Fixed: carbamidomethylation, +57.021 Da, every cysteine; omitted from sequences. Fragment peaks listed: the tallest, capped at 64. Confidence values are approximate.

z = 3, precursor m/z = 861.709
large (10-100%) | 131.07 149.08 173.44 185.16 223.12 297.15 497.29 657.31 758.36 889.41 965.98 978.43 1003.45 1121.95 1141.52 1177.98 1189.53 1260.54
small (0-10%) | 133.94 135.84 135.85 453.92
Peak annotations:
185.16  a2
497.29  y4
657.31  y5
758.36  y6
889.41  y7
978.43  y17++
1003.45  y8
1121.95  y20++
1189.53  y9
1260.54  y10
Rank 1: VLQGDDGDASNHNAWNMTCPQPR
Probability correct: 90%
Theoretical neutral mass: 2582.1027 Da
Bonds covered: 9 of 22
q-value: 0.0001
Residues the ladder does not order: V1-Q3, G4-D6, G7-N13, P20-R23

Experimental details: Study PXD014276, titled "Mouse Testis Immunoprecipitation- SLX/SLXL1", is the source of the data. Sample origin: Mus musculus. Sample details: material: testis lysate; treatment: SLX/SLXL1 antibody immunoprecipitation. Proteins were digested with trypsin. MS/MS fragmentation: HCD.